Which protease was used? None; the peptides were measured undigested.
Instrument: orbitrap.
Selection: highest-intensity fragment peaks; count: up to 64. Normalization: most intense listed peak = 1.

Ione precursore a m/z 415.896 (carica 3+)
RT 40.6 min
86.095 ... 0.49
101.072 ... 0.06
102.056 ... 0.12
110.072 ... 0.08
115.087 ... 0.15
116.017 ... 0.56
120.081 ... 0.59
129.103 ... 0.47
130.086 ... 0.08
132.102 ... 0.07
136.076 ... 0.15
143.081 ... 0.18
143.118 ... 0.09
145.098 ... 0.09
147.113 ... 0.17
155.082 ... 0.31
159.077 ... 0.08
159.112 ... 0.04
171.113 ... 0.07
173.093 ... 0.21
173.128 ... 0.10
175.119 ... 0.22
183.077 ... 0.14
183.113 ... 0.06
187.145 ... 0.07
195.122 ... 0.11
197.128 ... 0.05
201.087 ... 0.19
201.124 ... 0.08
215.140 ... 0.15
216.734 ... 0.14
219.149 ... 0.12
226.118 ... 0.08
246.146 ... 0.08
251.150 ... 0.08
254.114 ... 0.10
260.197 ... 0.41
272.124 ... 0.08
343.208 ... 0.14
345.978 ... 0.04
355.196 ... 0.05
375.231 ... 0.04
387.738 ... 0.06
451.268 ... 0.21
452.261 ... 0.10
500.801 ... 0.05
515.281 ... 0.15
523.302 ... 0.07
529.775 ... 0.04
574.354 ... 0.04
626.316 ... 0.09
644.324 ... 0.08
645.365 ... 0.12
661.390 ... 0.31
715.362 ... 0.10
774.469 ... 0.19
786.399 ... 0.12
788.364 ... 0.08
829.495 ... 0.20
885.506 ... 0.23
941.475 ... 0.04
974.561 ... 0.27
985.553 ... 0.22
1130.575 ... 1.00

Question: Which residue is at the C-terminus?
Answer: K, that is, lysine.

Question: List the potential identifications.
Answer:
1. EAAAELSAKDLK - near certain, 99%

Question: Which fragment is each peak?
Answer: imm(L/I) 86.095, a1 102.056, y1-18 129.103, y1-17 130.086, y1 147.113, a2 173.093, b2-18 183.077, b2 201.087, b3-18 254.114, y2 260.197, b3 272.124, y3 375.231, y7^2 387.738, y8^2 452.261, y10^2 523.302, y5 574.354, y6 661.390, y7 774.469, y8-18 885.506, y9 974.561

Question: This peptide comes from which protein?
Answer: Parathymosin (PTMS, P20962), residues 7 to 18.

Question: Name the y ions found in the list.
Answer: y1, y2, y3, y5, y6, y7, y8, y9 and y10.